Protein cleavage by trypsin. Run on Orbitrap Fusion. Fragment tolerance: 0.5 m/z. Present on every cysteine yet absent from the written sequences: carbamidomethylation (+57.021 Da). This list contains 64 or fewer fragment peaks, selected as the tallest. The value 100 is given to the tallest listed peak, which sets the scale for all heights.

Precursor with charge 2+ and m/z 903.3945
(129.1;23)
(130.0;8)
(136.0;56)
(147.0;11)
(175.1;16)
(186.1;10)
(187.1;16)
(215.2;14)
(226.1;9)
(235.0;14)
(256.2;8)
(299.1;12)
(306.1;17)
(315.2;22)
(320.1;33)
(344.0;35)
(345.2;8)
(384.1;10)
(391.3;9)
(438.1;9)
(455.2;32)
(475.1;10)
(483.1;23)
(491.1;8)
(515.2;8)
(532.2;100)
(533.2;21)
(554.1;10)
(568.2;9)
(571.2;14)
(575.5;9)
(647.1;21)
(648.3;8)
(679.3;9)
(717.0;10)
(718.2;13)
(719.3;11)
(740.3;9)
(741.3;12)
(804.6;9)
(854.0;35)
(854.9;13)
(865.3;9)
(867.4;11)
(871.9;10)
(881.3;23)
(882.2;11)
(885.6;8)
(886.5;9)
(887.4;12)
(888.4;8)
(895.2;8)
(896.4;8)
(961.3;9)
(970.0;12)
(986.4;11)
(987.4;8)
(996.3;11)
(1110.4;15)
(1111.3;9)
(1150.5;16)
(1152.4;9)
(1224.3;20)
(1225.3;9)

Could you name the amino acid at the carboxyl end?
Residue: arginine (R).

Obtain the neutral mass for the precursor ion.
It comes to 1804.774 Da, via (m/z − 1.00728) × 2.

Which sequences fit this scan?
VGYYVNNDYADPEMR [99%]

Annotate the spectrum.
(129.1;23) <a2>
(130.0;8) <unassigned>
(136.0;56) <imm Y>
(147.0;11) <unassigned>
(175.1;16) <y1>
(186.1;10) <unassigned>
(187.1;16) <unassigned>
(215.2;14) <unassigned>
(226.1;9) <unassigned>
(235.0;14) <unassigned>
(256.2;8) <unassigned>
(299.1;12) <unassigned>
(306.1;17) <y2>
(315.2;22) <unassigned>
(320.1;33) <b3>
(344.0;35) <unassigned>
(345.2;8) <unassigned>
(384.1;10) <unassigned>
(391.3;9) <unassigned>
(438.1;9) <unassigned>
(455.2;32) <a4>
(475.1;10) <unassigned>
(483.1;23) <b4>
(491.1;8) <unassigned>
(515.2;8) <y4-NH3>
(532.2;100) <y4>
(533.2;21) <y4 13C>
(554.1;10) <a5>
(568.2;9) <unassigned>
(571.2;14) <unassigned>
(575.5;9) <unassigned>
(647.1;21) <y5>
(648.3;8) <y5 13C>
(679.3;9) <b6-NH3>
(717.0;10) <unassigned>
(718.2;13) <y6>
(719.3;11) <unassigned>
(740.3;9) <unassigned>
(741.3;12) <unassigned>
(804.6;9) <unassigned>
(854.0;35) <y14++>
(854.9;13) <unassigned>
(865.3;9) <unassigned>
(867.4;11) <unassigned>
(871.9;10) <unassigned>
(881.3;23) <y7>
(882.2;11) <y7 13C>
(885.6;8) <unassigned>
(886.5;9) <unassigned>
(887.4;12) <unassigned>
(888.4;8) <unassigned>
(895.2;8) <unassigned>
(896.4;8) <unassigned>
(961.3;9) <unassigned>
(970.0;12) <unassigned>
(986.4;11) <unassigned>
(987.4;8) <unassigned>
(996.3;11) <y8>
(1110.4;15) <y9>
(1111.3;9) <y9 13C>
(1150.5;16) <unassigned>
(1152.4;9) <unassigned>
(1224.3;20) <y10>
(1225.3;9) <y10 13C>

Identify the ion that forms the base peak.
m/z 532.2, ion y4, the last 4 residues (PEMR), charge 1+.